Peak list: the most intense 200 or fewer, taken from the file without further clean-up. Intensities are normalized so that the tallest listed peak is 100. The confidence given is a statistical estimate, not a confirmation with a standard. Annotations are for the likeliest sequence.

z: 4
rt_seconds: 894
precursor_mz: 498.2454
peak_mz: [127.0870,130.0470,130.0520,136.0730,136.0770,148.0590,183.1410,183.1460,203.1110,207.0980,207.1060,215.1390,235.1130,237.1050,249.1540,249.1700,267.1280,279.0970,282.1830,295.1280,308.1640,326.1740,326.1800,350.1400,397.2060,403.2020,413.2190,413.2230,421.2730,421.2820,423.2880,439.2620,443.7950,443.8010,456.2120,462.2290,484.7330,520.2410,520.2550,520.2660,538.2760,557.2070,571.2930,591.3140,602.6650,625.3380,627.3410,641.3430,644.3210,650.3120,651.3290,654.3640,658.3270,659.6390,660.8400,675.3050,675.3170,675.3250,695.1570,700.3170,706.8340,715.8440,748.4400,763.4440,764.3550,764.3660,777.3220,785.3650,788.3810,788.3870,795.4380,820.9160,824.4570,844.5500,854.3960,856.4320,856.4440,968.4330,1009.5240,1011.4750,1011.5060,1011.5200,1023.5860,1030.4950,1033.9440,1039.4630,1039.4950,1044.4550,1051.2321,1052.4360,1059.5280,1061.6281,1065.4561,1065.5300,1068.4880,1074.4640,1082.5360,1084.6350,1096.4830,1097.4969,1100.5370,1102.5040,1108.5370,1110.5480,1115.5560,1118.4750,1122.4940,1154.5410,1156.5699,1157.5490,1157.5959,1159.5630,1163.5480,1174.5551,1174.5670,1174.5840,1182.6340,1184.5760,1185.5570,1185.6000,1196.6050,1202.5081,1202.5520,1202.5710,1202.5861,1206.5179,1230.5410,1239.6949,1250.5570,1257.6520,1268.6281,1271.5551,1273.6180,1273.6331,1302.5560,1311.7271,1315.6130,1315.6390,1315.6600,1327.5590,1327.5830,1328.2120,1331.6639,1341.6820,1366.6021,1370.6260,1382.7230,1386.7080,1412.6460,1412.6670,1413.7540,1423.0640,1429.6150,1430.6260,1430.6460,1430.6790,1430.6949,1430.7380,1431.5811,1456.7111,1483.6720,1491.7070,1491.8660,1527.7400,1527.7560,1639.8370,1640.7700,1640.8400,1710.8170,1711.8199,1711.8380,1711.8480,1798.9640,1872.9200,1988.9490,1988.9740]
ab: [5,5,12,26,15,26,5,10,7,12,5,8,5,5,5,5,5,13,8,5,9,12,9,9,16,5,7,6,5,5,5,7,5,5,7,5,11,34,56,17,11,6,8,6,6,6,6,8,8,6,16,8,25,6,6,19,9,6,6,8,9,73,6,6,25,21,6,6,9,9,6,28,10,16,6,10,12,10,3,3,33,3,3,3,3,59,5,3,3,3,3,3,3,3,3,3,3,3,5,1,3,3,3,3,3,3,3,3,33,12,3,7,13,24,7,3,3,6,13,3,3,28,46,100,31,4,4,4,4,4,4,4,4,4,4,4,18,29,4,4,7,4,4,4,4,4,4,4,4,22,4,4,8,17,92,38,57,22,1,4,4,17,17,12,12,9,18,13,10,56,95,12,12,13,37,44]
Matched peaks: 148.06 is y1, 279.10 is y2, 350.14 is y3, 675.31 is y6, 788.39 is y7, 484.73 is b9^2+, 1039.50 is b10, 520.26 is b10^2+, 1202.55 is b11, 1315.64 is b12, 658.33 is b12^2+, 1430.68 is b13, 715.84 is b13^2+, 1527.74 is b14, 764.37 is b14^2+, 1640.77 is b15, 820.92 is b15^2+, 1711.84 is b16, 856.43 is b16^2+, 571.29 is b16^3+, 130.05 is y1-H2O, 1185.56 is b11-NH3, 1412.67 is b13-H2O, 706.83 is b13-H2O^2+, 1011.51 is a10, 1174.57 is a11, 282.18 is internal PIA, 326.17 is internal IDP, 413.22 is internal PIAM, 136.08 is imm. Y
Rank 1: KGSRHGSEEAYIDPIAME, probability 0.90
Monoisotopic mass: 1988.9262 Da; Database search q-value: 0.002; Neutral mass: 1988.952 Da

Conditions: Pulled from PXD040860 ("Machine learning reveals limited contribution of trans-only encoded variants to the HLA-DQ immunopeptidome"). Organism of origin: Homo sapiens. Conditions of this sample: run type: fraction series; material: HLA-homozygous B lymphoblastoid cells; medium: RPMI with 15% fetal bovine serum and sodium pyruvate; extract: HLA-DQ-bound peptides (SPVL3 antibody affinity eluate); fraction: RP-HPLC fraction 21. Note that the peptides were measured with no protease digestion. Instrument of acquisition: TripleTOF 5600.